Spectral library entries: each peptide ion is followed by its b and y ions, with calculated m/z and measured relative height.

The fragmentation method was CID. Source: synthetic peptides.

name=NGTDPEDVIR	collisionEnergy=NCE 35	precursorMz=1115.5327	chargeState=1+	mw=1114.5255
peak,mz,RelativeIntensity,assignment
1,387.2714,60,y3
2,502.2984,50,y4
3,728.3937,999,y6
4,729.2686,40,b7
$$$$

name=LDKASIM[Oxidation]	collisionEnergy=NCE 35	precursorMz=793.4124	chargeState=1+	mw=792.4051
peak,mz,RelativeIntensity,assignment
1,279.1373,40,y2
2,357.2133,70,b3
3,366.1693,20,y3
4,428.2504,170,b4
5,437.2065,70,y4
6,515.2824,180,b5
7,565.3014,160,y5
8,628.3665,999,b6
9,680.3284,20,y6
$$$$

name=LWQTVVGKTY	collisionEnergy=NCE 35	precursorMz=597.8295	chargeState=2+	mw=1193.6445
peak,mz,RelativeIntensity,assignment
1,182.0812,130,y1
2,283.1288,320,y2
3,284.1605,40,y5^2
4,300.1707,270,b2
5,384.2185,10,y7^2
6,411.2238,140,y3
7,428.2292,130,b3
8,448.2478,50,y8^2
9,456.7687,40,b8^2
10,468.2453,569,y4
11,507.2926,430,b9^2
12,529.2769,80,b4
13,541.2875,110,y9^2
14,567.3137,999,y5
15,628.3453,350,b5
16,666.3821,130,y6
17,727.4138,290,b6
18,767.4298,340,y7
19,784.4352,90,b7
20,895.4883,320,y8
21,912.5302,350,b8
22,1013.5778,360,b9
$$$$

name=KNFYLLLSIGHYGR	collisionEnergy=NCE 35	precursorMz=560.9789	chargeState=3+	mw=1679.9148
peak,mz,RelativeIntensity,assignment
1,175.1190,50,y1
2,195.6104,10,b3^2
3,198.1055,20,y3^2
4,232.1404,40,y2
5,243.1452,70,b2
6,266.6350,70,y4^2
7,277.1421,40,b4^2
8,295.1457,100,y5^2
9,333.6841,20,b5^2
10,351.6877,70,y6^2
11,390.2136,90,b3
12,395.2037,250,y3
13,446.7682,90,b7^2
14,451.7458,100,y8^2
15,490.2842,90,b8^2
16,508.2878,90,y9^2
17,532.2626,589,y4
18,546.8262,110,b9^2
19,553.2769,50,b4
20,564.8298,20,y10^2
21,575.3370,40,b10^2
22,589.2841,689,y5
23,643.8664,40,b11^2
24,646.3615,170,y11^2
25,666.3610,130,b5
26,702.3682,240,y6
27,719.8957,410,y12^2
28,725.3981,60,b12^2
29,753.9088,40,b13^2
30,776.9172,999,y13^2
31,779.4450,210,b6
32,789.4002,290,y7
33,892.5291,100,b7
34,902.4843,110,y8
35,979.5612,80,b8
36,1015.5684,60,y9
37,1128.6523,20,y10
38,1149.6666,10,b10
39,1291.7157,10,y11
$$$$